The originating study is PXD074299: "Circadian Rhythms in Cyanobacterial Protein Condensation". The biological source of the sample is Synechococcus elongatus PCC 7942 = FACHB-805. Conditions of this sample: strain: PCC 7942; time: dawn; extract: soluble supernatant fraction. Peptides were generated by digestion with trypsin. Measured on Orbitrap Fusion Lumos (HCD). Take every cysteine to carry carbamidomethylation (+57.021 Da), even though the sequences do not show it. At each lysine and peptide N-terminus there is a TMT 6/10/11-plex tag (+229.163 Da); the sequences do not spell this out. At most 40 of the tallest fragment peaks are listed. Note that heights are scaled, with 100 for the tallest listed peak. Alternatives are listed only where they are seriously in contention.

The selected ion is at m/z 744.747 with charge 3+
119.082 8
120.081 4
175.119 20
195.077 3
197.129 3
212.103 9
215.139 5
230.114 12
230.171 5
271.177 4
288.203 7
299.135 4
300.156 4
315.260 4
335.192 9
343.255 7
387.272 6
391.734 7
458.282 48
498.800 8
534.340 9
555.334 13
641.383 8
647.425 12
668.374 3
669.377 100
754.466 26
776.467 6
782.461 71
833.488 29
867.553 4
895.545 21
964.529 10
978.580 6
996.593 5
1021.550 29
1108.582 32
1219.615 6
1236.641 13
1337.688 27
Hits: {"IDPNLITQSGMGELFVIR": "99%"}
Modified residues: only the fixed ones
Elemental formula: C97[13C]4H167N24[15N]O29S
Calculated monoisotopic mass: 2231.2187 Da
Intensity explained: 93%
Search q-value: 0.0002
Observed mass: 2231.219 Da
Peak identities:
| m/z | ion |
|---|---|
| 669.38 | b4 |
| 782.46 | b5 |
| 458.28 | b2 |
| 1108.58 | y10 |
| 833.49 | y7 |
| 1021.55 | y9 |
| 1337.69 | y12 |
| 754.47 | a5 |
| 895.55 | b6 |
| 175.12 | y1 |
| 555.33 | b3 |
| 1236.64 | y11 |
| 230.11 | TQ internal |
| 647.43 | y5 |
| 964.53 | y8 |
| 534.34 | y4 |
| 212.10 | PN internal |
| 641.38 | a4 |
| 288.20 | y2 |
| 343.26 | b1 |
| 776.47 | y6 |
| 387.27 | y3 |
| 1219.62 | y11-NH3 |
| 978.58 | b7-H2O |
| 996.59 | b7 |
| 215.14 | IT internal |
| 230.17 | whole tag |
| 867.55 | a6 |
| 300.16 | GEL internal |
| 271.18 | y2-NH3 |
| 315.26 | a1 |
| 120.08 | immonium F |
| 197.13 | IT-H2O internal |